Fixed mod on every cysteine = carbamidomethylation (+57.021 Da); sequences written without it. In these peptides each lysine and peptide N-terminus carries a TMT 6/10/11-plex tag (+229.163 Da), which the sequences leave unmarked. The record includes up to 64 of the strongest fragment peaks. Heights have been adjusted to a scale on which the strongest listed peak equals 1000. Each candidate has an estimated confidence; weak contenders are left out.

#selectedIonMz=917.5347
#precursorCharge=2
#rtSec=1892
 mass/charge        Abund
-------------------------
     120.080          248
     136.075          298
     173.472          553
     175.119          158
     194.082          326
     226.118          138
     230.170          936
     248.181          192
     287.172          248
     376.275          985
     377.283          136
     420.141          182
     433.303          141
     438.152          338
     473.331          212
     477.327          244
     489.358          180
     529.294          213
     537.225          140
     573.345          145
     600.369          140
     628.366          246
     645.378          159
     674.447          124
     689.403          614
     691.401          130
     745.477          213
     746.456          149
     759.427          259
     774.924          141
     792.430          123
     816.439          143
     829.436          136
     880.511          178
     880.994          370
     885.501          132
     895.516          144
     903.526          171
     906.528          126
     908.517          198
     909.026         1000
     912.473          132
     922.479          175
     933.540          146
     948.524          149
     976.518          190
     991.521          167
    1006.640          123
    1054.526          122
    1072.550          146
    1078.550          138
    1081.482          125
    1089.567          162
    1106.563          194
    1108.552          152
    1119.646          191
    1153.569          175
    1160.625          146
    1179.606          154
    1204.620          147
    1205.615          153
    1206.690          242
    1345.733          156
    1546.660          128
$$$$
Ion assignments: y1 (376.275); y2 (489.358); y4 (674.447); y5 (745.477); y9 (1206.690); b3 (529.294); b4 (628.366); b6 (829.436); b7 (976.518); b9 (1160.625); b11 (1345.733); b8-NH3 (1072.550); a4 (600.369); precursor-H2O²⁺ (908.517); precursor-NH3²⁺ (909.026); imm(F) (120.080); tag ion (230.170)
Proposed sequence: GNQVSNFLANAIK
Posterior probability: 99%
Mods: only the fixed ones
Chemical formula: C76[13C]8H138N20[15N]2O23
Explained intensity: 38%
Protein's organism: Chlamydomonas reinhardtii
Measured neutral mass: 1833.055 Da

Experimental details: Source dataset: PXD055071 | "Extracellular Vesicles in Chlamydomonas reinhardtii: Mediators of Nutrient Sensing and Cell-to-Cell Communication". Sample: Chlamydomonas reinhardtii. Recorded for this sample: material: extracellular vesicles from culture medium. The proteins were cleaved with trypsin. Fragmentation: HCD; instrument: Orbitrap Fusion.